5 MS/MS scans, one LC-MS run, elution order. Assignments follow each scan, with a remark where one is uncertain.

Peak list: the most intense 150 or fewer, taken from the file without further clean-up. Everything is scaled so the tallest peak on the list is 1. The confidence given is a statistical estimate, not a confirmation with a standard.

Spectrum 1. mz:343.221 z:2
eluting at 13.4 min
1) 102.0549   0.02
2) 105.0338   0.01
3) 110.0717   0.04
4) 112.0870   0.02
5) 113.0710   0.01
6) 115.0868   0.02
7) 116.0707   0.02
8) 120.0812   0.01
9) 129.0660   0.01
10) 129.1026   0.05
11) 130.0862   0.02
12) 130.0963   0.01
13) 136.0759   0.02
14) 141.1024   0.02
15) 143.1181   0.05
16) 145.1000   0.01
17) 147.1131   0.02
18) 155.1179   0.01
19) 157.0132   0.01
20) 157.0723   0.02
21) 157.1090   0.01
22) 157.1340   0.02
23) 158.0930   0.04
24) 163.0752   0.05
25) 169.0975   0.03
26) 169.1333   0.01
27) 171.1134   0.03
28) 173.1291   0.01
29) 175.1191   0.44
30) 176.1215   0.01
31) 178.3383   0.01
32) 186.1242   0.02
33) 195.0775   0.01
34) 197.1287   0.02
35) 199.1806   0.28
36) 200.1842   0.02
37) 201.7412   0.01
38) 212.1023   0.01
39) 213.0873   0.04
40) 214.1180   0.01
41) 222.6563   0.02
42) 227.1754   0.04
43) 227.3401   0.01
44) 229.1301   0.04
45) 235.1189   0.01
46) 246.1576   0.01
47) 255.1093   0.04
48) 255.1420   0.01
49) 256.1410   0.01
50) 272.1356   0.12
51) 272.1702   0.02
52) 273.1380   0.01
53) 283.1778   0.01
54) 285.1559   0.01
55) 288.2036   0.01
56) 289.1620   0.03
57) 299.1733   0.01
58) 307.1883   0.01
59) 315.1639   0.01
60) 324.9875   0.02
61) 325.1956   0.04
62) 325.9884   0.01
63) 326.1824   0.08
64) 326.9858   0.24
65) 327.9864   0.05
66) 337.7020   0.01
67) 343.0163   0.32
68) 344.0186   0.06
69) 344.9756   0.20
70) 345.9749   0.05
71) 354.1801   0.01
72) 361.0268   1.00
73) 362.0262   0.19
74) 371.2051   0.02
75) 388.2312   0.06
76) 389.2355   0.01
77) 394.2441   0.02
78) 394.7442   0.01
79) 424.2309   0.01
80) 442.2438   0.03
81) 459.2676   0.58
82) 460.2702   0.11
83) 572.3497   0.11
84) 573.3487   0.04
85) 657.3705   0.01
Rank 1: no confident match

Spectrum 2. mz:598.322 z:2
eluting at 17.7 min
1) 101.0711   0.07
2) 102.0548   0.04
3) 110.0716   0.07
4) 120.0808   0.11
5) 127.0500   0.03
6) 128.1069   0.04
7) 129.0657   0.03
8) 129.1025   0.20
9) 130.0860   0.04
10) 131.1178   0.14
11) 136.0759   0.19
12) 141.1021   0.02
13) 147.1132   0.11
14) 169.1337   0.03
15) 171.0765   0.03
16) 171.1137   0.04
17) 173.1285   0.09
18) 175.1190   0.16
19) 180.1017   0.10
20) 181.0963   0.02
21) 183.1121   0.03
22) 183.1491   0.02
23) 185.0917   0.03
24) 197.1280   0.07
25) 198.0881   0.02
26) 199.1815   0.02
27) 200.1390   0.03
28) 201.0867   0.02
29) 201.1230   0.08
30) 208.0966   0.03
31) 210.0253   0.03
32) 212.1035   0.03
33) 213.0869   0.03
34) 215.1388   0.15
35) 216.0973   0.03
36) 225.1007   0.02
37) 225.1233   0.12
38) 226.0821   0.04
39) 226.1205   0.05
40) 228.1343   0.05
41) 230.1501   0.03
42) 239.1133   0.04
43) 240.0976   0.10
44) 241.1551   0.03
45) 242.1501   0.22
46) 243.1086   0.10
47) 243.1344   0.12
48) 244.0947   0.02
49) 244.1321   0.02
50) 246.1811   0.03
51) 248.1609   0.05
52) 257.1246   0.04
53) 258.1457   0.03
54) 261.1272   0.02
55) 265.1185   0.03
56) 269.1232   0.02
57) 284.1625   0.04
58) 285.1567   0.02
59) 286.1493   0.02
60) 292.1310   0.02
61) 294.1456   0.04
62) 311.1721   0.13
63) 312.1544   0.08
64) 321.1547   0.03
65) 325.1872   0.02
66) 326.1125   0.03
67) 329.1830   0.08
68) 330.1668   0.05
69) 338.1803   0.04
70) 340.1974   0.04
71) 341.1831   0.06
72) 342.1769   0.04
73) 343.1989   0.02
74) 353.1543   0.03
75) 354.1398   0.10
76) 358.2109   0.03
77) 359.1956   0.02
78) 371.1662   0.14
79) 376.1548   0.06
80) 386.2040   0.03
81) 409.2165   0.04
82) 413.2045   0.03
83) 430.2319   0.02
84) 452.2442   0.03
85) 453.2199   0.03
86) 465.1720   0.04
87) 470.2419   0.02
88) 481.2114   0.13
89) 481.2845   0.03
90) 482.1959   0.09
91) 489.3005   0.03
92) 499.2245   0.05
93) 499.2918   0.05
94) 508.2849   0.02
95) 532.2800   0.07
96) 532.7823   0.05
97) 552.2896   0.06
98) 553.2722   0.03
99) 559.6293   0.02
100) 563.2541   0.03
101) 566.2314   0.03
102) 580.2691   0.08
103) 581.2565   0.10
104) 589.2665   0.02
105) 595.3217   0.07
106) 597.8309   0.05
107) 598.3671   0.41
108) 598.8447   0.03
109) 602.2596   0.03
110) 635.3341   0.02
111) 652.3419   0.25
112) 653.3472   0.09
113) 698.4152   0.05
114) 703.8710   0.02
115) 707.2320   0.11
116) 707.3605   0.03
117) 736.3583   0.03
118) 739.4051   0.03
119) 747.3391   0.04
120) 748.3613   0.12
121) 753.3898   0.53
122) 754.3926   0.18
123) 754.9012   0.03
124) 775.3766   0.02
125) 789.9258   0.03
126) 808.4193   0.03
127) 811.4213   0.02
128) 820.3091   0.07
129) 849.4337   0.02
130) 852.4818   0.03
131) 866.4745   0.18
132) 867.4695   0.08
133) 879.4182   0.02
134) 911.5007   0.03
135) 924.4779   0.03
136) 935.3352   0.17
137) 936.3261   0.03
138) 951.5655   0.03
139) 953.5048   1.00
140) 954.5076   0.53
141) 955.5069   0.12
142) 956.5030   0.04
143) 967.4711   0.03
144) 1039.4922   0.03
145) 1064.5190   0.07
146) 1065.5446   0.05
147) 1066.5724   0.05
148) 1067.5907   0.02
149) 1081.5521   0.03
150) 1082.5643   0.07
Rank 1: unknown
Part of the spectrum fits: IQSITGSVAYR (2+), giving 175.12 y1; 242.15 b2; 329.18 b3; 338.18 y2; 409.22 y3; 508.28 y4; 595.32 y5; 652.34 y6; 753.39 y7; 866.47 y8; 953.50 y9

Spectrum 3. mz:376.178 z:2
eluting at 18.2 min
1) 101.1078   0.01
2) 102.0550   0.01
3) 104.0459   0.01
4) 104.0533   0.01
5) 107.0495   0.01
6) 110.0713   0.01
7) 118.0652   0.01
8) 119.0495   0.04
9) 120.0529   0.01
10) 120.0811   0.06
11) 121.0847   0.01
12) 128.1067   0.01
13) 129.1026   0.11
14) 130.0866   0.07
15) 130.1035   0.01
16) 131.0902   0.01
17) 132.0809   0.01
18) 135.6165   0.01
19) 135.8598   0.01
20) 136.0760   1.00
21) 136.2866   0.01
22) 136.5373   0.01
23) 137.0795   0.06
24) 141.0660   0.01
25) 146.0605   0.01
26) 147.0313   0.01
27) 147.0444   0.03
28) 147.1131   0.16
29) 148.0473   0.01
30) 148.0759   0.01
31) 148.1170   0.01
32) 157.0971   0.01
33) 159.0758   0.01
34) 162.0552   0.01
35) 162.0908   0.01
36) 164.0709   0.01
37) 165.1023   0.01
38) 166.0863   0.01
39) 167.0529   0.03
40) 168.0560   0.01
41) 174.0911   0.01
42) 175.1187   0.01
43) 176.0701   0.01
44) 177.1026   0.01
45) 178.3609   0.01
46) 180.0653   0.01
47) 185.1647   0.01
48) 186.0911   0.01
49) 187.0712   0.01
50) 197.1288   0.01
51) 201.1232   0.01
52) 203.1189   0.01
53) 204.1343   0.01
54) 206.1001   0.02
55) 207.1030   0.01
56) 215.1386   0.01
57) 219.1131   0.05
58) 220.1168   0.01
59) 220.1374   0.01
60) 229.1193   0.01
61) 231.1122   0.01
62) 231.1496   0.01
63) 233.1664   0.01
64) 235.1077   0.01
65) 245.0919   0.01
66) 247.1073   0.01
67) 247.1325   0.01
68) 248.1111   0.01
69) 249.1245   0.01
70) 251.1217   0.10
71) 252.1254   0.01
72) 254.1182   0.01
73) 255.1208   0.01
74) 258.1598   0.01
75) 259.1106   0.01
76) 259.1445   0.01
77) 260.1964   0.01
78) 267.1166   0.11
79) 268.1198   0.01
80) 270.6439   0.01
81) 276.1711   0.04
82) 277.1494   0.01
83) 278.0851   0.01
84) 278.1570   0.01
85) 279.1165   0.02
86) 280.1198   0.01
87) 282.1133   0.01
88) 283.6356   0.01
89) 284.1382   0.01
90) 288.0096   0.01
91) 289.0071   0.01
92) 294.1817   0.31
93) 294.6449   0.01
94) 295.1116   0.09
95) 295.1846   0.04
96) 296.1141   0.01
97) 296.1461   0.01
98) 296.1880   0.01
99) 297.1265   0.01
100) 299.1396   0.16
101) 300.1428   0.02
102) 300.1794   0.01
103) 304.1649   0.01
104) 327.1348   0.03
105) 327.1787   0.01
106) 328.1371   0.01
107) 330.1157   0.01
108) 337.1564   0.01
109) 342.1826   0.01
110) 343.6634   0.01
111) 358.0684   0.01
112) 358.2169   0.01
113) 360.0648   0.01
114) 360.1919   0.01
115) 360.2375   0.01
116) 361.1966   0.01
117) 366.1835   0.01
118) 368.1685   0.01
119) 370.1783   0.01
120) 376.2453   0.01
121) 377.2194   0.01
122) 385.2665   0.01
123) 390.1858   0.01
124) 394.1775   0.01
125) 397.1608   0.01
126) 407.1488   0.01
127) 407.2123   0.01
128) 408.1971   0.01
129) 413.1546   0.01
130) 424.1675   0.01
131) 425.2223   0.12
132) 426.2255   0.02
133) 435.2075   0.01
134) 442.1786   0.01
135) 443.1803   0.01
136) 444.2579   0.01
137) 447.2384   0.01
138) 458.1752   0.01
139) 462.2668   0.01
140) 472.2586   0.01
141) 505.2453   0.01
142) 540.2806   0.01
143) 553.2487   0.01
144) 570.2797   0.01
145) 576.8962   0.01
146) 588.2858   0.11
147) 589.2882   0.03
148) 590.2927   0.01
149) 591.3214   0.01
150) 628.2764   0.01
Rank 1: unidentified

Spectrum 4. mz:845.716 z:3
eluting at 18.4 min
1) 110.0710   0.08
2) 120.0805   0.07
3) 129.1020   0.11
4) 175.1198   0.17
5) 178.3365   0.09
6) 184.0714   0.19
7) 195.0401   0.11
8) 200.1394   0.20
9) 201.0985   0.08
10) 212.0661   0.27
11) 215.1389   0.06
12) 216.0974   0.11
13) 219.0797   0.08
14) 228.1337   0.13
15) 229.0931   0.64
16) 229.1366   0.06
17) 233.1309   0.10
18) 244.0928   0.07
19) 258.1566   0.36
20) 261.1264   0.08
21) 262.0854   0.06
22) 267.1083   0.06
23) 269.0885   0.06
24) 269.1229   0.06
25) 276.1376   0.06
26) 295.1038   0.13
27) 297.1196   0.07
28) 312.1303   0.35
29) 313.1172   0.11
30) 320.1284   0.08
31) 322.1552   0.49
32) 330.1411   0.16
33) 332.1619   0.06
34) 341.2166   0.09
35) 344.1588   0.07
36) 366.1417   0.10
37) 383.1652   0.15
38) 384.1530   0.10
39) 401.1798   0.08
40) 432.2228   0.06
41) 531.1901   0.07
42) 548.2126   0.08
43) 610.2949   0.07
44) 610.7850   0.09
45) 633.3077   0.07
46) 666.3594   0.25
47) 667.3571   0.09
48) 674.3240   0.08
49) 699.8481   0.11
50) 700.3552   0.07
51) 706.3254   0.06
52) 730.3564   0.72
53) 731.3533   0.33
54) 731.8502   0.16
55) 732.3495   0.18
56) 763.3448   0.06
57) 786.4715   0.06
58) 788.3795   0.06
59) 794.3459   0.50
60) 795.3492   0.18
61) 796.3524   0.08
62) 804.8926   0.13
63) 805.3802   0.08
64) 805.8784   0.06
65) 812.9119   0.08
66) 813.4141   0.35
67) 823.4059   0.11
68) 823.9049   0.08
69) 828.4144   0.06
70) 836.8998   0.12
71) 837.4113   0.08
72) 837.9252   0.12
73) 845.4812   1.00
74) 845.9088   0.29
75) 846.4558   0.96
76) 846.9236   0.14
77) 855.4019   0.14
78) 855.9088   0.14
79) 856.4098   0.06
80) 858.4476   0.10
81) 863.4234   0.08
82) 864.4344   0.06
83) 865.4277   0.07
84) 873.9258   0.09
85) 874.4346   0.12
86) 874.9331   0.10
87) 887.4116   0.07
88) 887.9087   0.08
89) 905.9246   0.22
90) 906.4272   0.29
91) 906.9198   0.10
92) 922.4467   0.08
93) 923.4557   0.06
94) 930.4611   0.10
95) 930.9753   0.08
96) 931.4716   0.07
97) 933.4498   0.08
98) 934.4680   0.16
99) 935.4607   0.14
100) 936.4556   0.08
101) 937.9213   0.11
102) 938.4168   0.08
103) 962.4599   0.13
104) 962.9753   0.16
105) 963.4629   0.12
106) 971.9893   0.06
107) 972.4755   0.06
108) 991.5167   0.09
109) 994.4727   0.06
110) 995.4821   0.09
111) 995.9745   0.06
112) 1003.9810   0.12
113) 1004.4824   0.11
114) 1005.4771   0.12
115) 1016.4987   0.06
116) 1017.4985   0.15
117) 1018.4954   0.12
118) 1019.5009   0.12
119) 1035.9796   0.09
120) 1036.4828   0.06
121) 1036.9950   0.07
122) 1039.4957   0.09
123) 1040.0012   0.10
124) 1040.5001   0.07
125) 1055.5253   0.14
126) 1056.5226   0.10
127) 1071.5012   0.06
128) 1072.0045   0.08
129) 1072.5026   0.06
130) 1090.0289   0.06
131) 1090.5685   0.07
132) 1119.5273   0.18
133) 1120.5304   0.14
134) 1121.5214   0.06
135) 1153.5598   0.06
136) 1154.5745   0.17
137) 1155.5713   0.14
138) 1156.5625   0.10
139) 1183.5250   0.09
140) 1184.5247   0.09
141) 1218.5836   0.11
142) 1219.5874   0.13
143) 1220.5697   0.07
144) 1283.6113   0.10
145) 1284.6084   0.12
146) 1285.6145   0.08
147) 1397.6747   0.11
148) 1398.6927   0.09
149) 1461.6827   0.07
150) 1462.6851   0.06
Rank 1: none found

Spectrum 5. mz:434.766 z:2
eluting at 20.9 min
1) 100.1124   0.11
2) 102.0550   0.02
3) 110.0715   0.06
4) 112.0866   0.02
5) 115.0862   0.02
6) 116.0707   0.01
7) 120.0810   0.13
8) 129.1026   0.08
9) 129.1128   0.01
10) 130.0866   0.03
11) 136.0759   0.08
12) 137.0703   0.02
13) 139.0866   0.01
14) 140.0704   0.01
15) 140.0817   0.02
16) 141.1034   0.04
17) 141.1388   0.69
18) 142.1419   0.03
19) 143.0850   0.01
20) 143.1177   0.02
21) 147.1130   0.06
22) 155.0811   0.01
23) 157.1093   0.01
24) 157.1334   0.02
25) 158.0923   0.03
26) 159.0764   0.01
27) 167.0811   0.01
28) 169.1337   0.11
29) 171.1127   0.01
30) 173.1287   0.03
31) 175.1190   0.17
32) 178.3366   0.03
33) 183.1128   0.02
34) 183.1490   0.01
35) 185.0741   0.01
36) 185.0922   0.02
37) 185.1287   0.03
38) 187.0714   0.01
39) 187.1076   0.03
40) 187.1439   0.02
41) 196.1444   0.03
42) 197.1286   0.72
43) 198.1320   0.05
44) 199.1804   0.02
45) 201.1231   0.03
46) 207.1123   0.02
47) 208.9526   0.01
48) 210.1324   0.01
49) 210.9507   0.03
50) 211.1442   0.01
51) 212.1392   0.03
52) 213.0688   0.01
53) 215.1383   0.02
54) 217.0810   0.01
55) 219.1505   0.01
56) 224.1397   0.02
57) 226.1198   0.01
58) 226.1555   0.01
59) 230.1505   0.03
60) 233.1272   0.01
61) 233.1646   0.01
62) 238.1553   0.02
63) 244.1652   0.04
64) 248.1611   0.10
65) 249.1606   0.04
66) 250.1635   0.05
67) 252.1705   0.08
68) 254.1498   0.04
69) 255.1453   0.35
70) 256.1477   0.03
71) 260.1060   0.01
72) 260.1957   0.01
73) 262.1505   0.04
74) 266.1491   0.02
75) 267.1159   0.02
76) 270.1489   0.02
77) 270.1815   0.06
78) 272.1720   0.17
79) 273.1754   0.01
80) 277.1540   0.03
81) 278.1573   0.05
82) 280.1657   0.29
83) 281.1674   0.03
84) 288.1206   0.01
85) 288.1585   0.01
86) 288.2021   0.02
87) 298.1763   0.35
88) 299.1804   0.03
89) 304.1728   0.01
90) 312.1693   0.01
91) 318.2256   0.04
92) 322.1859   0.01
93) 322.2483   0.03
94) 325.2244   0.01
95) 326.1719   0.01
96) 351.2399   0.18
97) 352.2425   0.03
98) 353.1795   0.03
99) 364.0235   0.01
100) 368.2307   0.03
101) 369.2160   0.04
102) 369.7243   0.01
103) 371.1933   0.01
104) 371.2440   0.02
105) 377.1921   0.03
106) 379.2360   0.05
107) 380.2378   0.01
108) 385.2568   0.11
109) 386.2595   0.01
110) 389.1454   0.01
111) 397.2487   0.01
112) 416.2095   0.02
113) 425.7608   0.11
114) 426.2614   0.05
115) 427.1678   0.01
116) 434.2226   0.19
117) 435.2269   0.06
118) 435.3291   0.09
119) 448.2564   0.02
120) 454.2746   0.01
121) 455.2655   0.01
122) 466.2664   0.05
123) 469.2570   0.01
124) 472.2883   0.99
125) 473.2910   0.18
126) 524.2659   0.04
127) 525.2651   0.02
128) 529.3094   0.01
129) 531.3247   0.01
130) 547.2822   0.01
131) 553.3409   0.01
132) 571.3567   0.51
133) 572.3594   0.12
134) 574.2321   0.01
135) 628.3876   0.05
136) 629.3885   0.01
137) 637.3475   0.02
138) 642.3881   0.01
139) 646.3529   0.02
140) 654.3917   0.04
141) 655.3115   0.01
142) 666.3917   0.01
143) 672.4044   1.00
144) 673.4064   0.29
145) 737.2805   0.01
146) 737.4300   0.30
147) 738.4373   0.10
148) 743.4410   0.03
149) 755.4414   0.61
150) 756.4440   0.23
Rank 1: no confident match

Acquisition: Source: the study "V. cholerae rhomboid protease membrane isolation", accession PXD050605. The sample material stems from Vibrio cholerae O1 biovar El Tor str. N16961. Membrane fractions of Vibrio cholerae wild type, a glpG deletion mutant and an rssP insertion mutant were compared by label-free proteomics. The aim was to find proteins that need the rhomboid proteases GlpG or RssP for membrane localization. Sample conditions: strain: N16961; material: membrane fraction; fraction: gel band 10. The digestion used trypsin. Mass spectrometer used: Orbitrap Fusion Lumos.